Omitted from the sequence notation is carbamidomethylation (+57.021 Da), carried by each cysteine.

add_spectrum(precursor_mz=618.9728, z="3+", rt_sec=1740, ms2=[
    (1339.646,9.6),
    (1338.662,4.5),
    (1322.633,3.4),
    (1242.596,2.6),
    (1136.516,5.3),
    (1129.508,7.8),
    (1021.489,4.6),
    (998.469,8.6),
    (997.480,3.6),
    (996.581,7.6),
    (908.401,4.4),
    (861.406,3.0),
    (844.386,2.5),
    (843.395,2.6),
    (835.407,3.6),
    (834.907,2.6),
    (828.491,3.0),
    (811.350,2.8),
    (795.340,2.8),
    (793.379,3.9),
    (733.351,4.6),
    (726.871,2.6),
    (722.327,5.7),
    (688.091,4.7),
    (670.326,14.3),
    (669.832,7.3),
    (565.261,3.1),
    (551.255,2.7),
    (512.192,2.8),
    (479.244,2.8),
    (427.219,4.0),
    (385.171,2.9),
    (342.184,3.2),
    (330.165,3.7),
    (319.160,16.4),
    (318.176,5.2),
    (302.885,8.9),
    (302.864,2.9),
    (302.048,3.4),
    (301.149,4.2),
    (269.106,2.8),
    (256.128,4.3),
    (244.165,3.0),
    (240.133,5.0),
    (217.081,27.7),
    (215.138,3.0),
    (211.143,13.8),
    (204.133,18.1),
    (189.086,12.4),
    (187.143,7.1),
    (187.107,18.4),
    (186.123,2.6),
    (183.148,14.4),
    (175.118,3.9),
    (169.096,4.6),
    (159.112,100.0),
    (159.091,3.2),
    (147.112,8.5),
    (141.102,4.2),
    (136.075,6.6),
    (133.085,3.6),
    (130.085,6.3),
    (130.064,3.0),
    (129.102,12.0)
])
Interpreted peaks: y1 = 147.11; y2 = 204.13; y3 = 319.16; y6 = 733.35; y7 = 861.41; y8 = 998.47; y9 = 1129.51; y9^2+ = 565.26; y10 = 1242.60; y11 = 1339.65; y11^2+ = 670.33; y12^2+ = 726.87; y14^2+ = 834.91; b2 = 187.11; y1-H2O = 129.10; y1-NH3 = 130.09; y2-H2O = 186.12; y5-NH3^2+ = 301.15; y7-H2O = 843.40; y7-NH3 = 844.39; y11-NH3 = 1322.63; b2-H2O = 169.10; b3-H2O = 256.13; b4-H2O = 385.17; a2 = 159.11; int LP-CO = 183.15; int SE-CO = 189.09; int LP = 211.14; int SE = 217.08; int MH = 269.11; int SEL = 330.17; int PIM = 342.18; int SELP = 427.22; int PIMH = 479.24; int MHQD = 512.19; int PIMHQD = 722.33; imm W = 159.09; y14^2+ isotope = 835.41
Top candidate: SVSELPIMHQDWLN[+0.9840]GK
Chance of being right: 95%
Modified residues: deamidation on N14; Error: -0.9 ppm; Backbone bonds with an ion: 11 of 15; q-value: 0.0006; Measured neutral mass: 1853.897 Da; Order not shown by the fragments: S1-V2, S3-E4, D11-L13

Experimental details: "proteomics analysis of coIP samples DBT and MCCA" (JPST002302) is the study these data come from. Species sampled: Mus musculus. Sample details: treatment: anti-DBT antibody pull-down. The enzyme used for digestion was trypsin. For these measurements the instrument was Q Exactive and fragmentation was done by HCD.